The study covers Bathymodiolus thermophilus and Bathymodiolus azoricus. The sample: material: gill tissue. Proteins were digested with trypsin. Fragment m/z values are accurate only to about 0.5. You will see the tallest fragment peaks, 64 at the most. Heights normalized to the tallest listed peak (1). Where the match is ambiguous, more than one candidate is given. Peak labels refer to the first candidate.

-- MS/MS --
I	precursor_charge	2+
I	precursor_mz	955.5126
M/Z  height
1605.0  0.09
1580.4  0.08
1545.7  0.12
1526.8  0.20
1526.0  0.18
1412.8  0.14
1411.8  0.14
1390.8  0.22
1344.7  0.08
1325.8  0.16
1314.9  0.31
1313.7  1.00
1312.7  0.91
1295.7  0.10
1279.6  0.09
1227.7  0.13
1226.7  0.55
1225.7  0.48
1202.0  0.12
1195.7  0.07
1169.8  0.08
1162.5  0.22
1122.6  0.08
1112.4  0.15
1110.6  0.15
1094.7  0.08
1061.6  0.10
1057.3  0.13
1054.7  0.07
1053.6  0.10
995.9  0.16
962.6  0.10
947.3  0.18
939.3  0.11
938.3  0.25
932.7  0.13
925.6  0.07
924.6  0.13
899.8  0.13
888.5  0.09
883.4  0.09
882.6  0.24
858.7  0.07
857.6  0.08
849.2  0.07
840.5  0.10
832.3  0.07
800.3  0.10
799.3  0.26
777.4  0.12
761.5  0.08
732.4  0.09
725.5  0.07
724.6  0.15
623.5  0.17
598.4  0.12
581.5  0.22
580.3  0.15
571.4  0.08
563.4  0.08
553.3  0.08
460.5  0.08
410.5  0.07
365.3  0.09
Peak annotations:
y12: 1312.7
y11: 1225.7
y15++: 799.3
b6-NH3: 581.5
y14 iso1: 1526.8
y14: 1526.0
y5: 623.5
b6-H2O: 580.3
y6: 724.6
y10: 1110.6
y13: 1411.8
y13 iso1: 1412.8
b15-H2O: 1545.7
b6: 598.4
y9: 1053.6
b9-NH3: 840.5
y12-NH3: 1295.7
b9: 857.6
y4: 460.5
b12-NH3: 1169.8
y6 iso1: 725.5
y9 iso1: 1054.7
Best match: LTVANVSN[+0.9840]GDTITYLVTK (secure, 98%)
PTMs: deamidation on N8; Monoisotopic mass: 1909.0044 Da; Precursor mass error: +3.3 ppm; Explained intensity: 39%; Backbone bonds with an ion: 10 of 17; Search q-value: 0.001; Precursor neutral mass: 1909.011 Da